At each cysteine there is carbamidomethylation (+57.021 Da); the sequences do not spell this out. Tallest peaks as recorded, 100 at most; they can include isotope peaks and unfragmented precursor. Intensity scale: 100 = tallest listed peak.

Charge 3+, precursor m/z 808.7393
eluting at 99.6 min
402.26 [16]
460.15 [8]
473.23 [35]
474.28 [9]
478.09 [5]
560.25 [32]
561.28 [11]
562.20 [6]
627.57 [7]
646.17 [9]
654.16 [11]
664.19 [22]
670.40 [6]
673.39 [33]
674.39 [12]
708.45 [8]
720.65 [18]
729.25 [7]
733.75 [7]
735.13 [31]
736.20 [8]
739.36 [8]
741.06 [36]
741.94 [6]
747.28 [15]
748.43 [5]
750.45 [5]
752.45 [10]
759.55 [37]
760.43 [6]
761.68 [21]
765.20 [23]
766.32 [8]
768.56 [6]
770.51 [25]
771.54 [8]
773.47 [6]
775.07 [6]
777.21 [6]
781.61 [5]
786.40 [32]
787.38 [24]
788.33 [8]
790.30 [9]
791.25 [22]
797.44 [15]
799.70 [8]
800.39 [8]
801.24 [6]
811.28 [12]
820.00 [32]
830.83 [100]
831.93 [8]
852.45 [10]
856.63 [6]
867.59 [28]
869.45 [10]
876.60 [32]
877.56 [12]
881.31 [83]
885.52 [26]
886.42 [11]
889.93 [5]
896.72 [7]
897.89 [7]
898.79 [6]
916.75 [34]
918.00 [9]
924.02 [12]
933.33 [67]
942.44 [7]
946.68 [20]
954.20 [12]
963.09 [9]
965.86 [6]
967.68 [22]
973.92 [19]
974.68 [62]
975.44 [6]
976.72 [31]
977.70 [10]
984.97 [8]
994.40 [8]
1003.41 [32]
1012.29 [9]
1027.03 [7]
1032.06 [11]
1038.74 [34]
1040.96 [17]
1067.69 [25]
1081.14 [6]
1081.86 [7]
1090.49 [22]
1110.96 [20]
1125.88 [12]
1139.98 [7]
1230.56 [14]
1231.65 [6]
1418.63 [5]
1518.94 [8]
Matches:
#1 GFSGEDATPALEGADVVLISAGVAR and a sodium ion in place of a proton (+21.982 Da), position not fixed by the fragments	fairly high
Protein match: Malate dehydrogenase (mdh, P61891)
Residues: 57-81
Protein's organism: Escherichia coli
Precursor neutral mass: 2423.196 Da
Ion assignments: y4 at 402.26 | b5-18 at 460.15 | y5 at 473.23 | y5 isotope at 474.28 | b5 at 478.09 | y6 at 560.25 | y6 isotope at 561.28 | b7-18 at 646.17 | b7 at 664.19 | y7 at 673.39 | y7 isotope at 674.39 | b15^2 at 720.65 | b8-18 at 747.28 | b8-18 isotope at 748.43 | b8 at 765.20 | b8 isotope at 766.32 | b16^2 at 770.51 | y8 at 786.40 | b17^2 at 820.00 | y17^2 at 830.83 | b18-18^2 or y9-18 at 867.59 | b18^2 at 876.60 | y18^2 at 881.31 | y9 at 885.52 | y9 isotope at 886.42 | y19^2 at 916.75 | b19-18^2 at 924.02 | b10 at 933.33 | y20^2 at 973.92 | b20^2 at 976.72 | y21^2 at 1038.74 | b22^2 at 1040.96 | b23-18^2 at 1081.14 | b23^2 at 1090.49 | y23^2 at 1110.96

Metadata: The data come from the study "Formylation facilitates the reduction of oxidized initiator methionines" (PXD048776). The sample was sourced from Escherichia coli. Sample conditions: method: C18 nanoLC, Orbitrap Fusion Lumos, positive mode, DDA CID. Cleaved with trypsin. Fragmentation was carried out by CID. Low-resolution MS/MS; allow 0.5 m/z on fragment masses.